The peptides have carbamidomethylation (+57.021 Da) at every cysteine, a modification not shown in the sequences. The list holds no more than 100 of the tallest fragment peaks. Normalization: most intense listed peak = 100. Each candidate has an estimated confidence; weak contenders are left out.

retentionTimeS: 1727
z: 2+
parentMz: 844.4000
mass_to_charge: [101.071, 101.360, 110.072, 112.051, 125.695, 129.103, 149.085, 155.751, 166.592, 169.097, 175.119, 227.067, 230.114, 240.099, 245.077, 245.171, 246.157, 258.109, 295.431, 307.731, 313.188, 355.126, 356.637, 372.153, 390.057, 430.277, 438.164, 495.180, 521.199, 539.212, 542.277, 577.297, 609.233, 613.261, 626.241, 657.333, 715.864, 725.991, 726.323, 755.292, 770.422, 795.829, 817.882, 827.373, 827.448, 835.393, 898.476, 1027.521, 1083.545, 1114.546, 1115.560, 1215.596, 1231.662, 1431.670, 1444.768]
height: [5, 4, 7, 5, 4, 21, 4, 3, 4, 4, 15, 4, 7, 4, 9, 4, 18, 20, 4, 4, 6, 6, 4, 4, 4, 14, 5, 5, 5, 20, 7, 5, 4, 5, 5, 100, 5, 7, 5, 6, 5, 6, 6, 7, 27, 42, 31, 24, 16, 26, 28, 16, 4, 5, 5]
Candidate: QENTTSEAGLPQGEAR
Confidence in the match: very high
Theoretical neutral mass: 1686.7809 Da
Backbone bonds with an ion: 11 of 15
Species: Homo sapiens
Neutral mass: 1686.785 Da
Order not fixed by the main ion series: Q1-E2, P11-E14
Marked peaks: [(657.333, "y6"), (835.393, "prec-H2O²⁺"), (898.476, "y9"), (827.448, "y8"), (1114.546, "y11"), (1027.521, "y10"), (258.109, "b2"), (246.157, "y2"), (1215.596, "y12"), (175.119, "y1"), (230.114, "a2"), (355.126, "b3-NH3"), (770.422, "y7"), (101.071, "a1"), (372.153, "b3"), (240.099, "b2-H2O")]

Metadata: Species of origin: Homo sapiens. The peptide ions were fragmented by HCD.